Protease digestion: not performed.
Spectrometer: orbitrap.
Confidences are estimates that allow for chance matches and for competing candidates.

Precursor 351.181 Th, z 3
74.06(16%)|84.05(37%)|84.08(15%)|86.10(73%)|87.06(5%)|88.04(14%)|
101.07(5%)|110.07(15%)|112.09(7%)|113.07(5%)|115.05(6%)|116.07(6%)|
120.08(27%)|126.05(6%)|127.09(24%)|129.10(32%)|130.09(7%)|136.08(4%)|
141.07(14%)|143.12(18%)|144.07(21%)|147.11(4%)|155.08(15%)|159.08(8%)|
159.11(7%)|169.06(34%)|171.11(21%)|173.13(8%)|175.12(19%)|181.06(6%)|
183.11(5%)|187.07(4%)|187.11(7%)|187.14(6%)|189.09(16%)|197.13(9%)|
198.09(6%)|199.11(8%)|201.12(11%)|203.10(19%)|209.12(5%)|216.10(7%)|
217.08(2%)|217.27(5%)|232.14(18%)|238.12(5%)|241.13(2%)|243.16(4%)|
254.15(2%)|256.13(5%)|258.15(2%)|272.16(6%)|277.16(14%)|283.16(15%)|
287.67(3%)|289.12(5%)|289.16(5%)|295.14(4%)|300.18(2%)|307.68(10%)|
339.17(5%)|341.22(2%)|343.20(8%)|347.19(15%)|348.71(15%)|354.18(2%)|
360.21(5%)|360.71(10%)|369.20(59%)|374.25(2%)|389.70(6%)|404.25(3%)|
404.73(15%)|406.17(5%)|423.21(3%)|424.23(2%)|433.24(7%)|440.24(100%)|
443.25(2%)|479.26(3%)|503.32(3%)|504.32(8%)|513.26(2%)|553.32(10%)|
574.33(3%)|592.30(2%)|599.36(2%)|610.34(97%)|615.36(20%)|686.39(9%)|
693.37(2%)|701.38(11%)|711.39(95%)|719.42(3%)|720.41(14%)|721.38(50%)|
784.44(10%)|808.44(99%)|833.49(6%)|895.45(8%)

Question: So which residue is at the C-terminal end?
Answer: Residue: arginine (R).

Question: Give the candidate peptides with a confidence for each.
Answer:
1. EGGPTGLAHGR 0.99

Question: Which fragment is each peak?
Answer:
  74.06 immonium T
  84.05 immonium E-18
  86.10 immonium L/I
  87.06 int. GG-28
  110.07 immonium H
  112.09 immonium R-17
  115.05 int. GG
  127.09 int. GP-28
  143.12 int. GL-28
  155.08 int. GP
  159.08 a2
  169.06 b2-18
  171.11 int. GL
  175.12 y1
  187.07 b2
  199.11 int. PT
  216.10 a3
  232.14 y2
  238.12 int. GPT-18
  256.13 int. GPT
  277.16 y5^2
  289.16 y9^3
  343.20 int. TGLA
  347.19 y7-18^2
  369.20 y3
  404.73 y8^2
  423.21 y4-17
  424.23 y9-18^2
  433.24 y9^2
  440.24 y4
  553.32 y5
  610.34 y6
  711.39 y7
  808.44 y8